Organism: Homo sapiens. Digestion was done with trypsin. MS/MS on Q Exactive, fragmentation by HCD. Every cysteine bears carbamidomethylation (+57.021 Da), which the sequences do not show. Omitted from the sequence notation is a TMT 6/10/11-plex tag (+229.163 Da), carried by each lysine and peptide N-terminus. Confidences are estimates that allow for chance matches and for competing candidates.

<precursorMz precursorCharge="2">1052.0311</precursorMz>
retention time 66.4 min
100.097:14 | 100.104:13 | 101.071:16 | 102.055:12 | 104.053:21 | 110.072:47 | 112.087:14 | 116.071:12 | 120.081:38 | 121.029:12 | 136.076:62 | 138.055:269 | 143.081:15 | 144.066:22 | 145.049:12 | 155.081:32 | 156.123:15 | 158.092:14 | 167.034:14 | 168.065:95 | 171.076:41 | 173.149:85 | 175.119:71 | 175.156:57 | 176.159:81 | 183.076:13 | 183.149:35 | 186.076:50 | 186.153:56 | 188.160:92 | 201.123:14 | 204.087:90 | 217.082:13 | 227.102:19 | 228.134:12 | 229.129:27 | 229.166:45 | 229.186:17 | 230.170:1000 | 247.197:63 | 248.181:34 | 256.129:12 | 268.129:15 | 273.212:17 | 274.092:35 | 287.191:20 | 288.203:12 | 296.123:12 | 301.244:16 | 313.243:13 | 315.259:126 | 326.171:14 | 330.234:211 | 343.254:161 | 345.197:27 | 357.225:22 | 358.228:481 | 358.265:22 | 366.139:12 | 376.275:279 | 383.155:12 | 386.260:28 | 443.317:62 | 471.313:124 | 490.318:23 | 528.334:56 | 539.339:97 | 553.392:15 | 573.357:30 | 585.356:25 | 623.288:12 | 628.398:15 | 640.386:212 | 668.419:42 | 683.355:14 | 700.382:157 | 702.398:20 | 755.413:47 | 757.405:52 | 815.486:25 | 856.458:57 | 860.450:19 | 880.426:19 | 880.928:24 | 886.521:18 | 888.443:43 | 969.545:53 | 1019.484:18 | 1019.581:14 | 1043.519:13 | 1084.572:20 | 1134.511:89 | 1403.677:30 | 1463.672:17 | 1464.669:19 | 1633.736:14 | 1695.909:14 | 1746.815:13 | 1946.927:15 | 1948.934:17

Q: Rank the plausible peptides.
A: QIGGDGMMDITDTYK
Confidence in the match: 0.99
Could also be: nothing close

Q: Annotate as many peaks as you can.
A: 101.071 -> immonium Q, 104.053 -> immonium M, 136.076 -> immonium Y, 228.134 -> int. IGG, 230.170 -> cleaved tag, 330.234 -> a1, 358.228 -> b1, 358.265 -> y1-H2O, 376.275 -> y1, 443.317 -> a2, 471.313 -> b2, 528.334 -> b3, 539.339 -> y2, 585.356 -> b4, 640.386 -> y3, 683.355 -> b5-NH3, 700.382 -> b5, 755.413 -> y4, 757.405 -> b6, 856.458 -> y5, 860.450 -> a7, 888.443 -> b7, 969.545 -> y6, 1019.484 -> b8, 1043.519 -> p-NH3++, 1084.572 -> y7, 1134.511 -> b9, 1403.677 -> y10, 1463.672 -> b12, 1464.669 -> b12 iso1

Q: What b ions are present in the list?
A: b1, b2, b3, b4, b5, b6, b7, b8, b9 and b12.

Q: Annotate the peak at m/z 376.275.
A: m/z 376.275 is labelled y1, which refers to the last residue (K), charge 1+.